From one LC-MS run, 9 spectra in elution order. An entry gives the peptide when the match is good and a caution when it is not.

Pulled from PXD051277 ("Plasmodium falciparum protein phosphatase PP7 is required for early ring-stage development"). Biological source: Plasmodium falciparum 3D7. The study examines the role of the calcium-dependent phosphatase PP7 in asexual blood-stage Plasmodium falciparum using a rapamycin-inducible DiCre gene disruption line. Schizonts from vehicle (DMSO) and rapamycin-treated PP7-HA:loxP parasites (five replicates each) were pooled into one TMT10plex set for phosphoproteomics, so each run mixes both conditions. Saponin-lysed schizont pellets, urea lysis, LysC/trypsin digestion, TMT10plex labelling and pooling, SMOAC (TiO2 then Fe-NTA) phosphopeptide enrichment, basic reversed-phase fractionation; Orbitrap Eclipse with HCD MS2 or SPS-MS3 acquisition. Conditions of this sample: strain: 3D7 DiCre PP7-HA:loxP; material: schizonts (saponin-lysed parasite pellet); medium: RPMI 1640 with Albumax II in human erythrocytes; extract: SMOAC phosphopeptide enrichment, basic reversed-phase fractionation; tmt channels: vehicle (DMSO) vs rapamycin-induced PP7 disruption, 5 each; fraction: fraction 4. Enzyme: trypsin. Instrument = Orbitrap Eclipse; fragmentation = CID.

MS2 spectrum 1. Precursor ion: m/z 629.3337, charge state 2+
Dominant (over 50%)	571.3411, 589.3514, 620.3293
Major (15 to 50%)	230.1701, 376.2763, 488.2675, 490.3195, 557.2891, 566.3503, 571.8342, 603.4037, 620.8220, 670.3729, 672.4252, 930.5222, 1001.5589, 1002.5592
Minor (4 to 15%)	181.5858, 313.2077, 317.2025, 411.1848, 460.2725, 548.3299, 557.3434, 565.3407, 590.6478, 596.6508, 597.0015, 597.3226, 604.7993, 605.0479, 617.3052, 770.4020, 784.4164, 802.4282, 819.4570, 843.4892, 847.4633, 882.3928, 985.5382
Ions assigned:
- 376.28: y1
- 490.32: y2
- 603.40: y3
- 770.40: y4
- 488.27: b3
- 882.39: b6
- 672.43: y4-H3PO4
- 557.29: b4-H3PO4
- 670.37: b5-H3PO4
- 784.42: b6-H3PO4
- 460.27: a3
- 620.33: p-H2O^2
- 620.82: p-NH3^2
- 230.17: intact tag
Rank 1: (tmt)-GNSS(ph)INK(tmt)
ID confidence: 70%
Next best: none

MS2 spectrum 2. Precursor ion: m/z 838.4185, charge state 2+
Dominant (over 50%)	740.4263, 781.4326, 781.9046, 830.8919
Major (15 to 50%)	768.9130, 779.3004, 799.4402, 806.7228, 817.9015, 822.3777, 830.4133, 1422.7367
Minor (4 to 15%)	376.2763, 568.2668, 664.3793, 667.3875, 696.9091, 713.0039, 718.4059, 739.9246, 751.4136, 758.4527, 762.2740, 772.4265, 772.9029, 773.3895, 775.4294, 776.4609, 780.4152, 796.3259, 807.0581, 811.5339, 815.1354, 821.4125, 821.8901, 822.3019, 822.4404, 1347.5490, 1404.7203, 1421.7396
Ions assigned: no ion series assigned
Rank 1: unassigned

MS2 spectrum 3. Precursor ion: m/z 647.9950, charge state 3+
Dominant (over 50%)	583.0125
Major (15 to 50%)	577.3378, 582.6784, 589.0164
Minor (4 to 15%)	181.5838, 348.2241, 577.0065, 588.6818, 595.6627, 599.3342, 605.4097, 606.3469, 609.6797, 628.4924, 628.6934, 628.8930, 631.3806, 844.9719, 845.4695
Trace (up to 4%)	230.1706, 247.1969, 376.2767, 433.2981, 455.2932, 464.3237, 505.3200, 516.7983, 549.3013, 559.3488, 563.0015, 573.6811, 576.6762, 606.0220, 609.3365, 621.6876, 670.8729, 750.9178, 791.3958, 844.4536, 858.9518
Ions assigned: no ion series assigned
Rank 1: no peptide assigned

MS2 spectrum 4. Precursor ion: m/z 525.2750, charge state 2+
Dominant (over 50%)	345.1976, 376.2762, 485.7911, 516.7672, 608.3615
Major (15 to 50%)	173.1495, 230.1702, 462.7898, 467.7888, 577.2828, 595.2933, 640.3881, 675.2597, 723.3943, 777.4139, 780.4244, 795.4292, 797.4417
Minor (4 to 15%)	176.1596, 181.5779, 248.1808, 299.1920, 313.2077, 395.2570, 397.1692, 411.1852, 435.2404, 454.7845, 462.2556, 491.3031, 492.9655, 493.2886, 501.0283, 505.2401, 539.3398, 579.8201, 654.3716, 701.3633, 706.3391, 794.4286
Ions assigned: no ion series assigned
Rank 1: unassigned

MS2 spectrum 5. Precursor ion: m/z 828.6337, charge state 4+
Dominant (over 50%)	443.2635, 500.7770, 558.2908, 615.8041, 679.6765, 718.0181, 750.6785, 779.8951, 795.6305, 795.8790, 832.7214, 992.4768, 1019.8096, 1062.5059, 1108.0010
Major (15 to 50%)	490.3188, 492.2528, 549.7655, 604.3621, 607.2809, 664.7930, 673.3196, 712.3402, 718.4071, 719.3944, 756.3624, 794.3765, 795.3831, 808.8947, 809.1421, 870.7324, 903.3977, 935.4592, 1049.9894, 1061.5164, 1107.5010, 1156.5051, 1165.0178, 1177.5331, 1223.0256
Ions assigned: no ion series assigned
Rank 1: not identified

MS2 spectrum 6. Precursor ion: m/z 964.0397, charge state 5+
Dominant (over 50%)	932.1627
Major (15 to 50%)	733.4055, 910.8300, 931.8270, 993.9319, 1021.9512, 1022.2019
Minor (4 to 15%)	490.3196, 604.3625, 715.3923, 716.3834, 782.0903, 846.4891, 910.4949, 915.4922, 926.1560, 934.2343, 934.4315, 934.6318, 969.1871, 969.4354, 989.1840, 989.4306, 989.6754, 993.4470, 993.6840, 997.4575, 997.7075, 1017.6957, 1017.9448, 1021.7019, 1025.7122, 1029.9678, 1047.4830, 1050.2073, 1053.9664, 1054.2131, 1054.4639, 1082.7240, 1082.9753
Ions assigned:
- 490.32: y2
- 604.36: y3
- 846.49: y5
- 733.41: b5
- 716.38: y4-NH3
- 715.39: b5-H2O
Rank 1: (tmt)-ISSESNDNNHS(ph)EYNAQK(tmt)GDDNEHIYNNNNNIENNK(tmt)
ID confidence: 20%
Next best: (tmt)-ISSES(ph)NDNNHSEYNAQK(tmt)GDDNEHIYNNNNNIENNK(tmt), probability 15%; (tmt)-ISS(ph)ESNDNNHSEYNAQK(tmt)GDDNEHIYNNNNNIENNK(tmt), probability 10%; (tmt)-IS(ph)SESNDNNHSEYNAQK(tmt)GDDNEHIYNNNNNIENNK(tmt), probability 10%
Same sequence; the site is what is uncertain.

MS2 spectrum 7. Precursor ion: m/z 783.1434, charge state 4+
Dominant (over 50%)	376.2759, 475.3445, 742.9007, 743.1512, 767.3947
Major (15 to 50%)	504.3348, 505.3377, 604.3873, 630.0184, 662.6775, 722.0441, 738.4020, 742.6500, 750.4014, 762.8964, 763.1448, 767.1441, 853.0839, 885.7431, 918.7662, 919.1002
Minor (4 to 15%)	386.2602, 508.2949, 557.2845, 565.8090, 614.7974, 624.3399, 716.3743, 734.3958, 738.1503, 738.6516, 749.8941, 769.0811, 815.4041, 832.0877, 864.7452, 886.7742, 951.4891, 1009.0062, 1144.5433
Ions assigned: no ion series assigned
Rank 1: unknown

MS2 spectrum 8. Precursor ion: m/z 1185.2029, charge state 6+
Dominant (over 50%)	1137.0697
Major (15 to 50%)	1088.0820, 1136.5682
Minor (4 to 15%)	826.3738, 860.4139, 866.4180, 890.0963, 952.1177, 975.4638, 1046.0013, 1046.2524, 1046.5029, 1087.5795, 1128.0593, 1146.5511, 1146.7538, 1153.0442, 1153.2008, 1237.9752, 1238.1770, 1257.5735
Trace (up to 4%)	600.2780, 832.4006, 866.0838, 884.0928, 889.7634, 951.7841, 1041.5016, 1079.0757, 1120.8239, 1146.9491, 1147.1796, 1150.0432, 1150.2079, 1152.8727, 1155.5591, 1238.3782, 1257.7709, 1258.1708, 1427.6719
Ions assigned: no ion series assigned
Rank 1: not identified

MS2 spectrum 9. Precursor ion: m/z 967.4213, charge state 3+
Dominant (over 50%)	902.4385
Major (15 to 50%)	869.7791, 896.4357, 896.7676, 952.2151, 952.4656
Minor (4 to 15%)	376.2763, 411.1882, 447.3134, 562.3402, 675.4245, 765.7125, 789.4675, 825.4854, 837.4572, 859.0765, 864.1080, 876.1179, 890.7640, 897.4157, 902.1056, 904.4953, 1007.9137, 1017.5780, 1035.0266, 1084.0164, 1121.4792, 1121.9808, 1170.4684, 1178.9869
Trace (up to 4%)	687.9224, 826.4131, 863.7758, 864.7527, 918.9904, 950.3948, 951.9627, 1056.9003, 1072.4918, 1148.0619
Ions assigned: no ion series assigned
Rank 1: unassigned